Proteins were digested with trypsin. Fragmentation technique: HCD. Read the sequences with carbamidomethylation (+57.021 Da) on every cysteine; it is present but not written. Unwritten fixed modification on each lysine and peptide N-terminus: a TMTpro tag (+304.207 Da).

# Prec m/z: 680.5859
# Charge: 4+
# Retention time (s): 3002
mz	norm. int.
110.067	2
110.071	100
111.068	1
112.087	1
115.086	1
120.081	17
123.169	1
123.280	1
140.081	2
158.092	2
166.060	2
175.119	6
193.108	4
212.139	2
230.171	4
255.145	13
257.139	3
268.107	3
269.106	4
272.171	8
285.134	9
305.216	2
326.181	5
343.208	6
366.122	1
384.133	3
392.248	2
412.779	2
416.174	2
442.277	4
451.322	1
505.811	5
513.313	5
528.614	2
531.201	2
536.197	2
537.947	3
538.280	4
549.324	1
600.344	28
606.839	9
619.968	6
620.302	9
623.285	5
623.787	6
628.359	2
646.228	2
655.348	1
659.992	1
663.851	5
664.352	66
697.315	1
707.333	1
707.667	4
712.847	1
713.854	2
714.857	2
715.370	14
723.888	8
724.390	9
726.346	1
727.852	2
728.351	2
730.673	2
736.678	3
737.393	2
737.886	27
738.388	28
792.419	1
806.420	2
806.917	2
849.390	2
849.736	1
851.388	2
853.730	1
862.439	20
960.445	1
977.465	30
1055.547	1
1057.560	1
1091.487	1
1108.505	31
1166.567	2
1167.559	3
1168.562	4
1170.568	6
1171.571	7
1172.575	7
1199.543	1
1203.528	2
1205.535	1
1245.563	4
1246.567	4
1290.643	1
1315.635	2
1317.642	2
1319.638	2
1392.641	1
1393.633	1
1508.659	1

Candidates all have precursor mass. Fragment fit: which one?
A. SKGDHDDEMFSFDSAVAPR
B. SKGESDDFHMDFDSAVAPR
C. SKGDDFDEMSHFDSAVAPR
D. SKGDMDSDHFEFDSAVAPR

B
b and y ions that find a matching peak: 12 for A, 24 for B, 12 for C and 12 for D.

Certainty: confident
Fragment annotation: 110.071 [H immonium], 112.087 [R-NH3 immonium], 120.081 [F immonium], 158.092 [y1-NH3], 175.119 [y1], 255.145 [y2-NH3], 257.139 [int(FH-CO)], 269.106 [int(HM)], 272.171 [y2], 285.134 [int(FH)], 305.216 [cleaved tag], 326.181 [y3-NH3], 343.208 [y3], 384.133 [int(HMD)], 392.248 [b1], 412.779 [b2^2], 416.174 [int(FHM)], 442.277 [y4], 505.811 [b4^2], 513.313 [y5], 531.201 [int(DFHM)], 537.947 [b9^3], 538.280 [b9^3+i], 549.324 [b5^2], 600.344 [y6], 606.839 [b6^2], 619.968 [b11^3], 620.302 [b11^3+i], 623.285 [y11^2], 623.787 [y11^2+i], 655.348 [b7-H2O^2], 664.352 [b7^2], 707.333 [b13^3], 715.370 [y7], 737.886 [b8^2], 738.388 [b8^2+i], 806.420 [b9^2], 806.917 [b9^2+i], 862.439 [y8], 960.445 [y9-NH3], 977.465 [y9], 1091.487 [y10-NH3], 1108.505 [y10], 1245.563 [y11], 1246.567 [y11+i], 1392.641 [y12], 1393.633 [y12+i]